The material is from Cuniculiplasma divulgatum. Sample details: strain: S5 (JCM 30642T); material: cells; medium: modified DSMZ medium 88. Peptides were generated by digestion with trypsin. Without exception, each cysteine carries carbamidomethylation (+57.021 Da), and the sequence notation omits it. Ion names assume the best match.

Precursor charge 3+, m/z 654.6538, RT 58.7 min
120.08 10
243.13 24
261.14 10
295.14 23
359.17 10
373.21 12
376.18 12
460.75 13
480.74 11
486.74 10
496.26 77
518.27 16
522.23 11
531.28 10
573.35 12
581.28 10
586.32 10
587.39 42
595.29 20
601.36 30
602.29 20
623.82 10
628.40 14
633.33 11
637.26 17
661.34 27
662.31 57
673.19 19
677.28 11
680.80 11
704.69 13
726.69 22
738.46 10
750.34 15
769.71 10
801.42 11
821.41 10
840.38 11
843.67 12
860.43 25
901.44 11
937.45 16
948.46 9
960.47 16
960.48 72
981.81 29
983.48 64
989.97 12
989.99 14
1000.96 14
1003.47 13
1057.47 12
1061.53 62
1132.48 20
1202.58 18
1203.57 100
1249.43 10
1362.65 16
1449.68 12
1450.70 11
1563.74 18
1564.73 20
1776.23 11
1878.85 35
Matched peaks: y5 = 637.26 | y6 +L = 750.34 | y8 +PI = 960.48 | y8²⁺ = 480.74 | y9 +T = 1061.53 | y9²⁺ = 531.28 | y12 +DSV = 1362.65 | y13 +S = 1449.68 | y14 +N = 1563.74 | b9 = 901.44 | y14 M+1 = 1564.73
Peptide: VAEVNSDSVTPILSMEDR (confidence 90%)
PTMs: none
Molecular formula: C81H136N22O32S
Error: -0.8 ppm
Explained intensity: 20%
Cleavages seen: 7 of 17
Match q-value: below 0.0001
Organism: Cuniculiplasma divulgatum
Precursor neutral mass: 1960.940 Da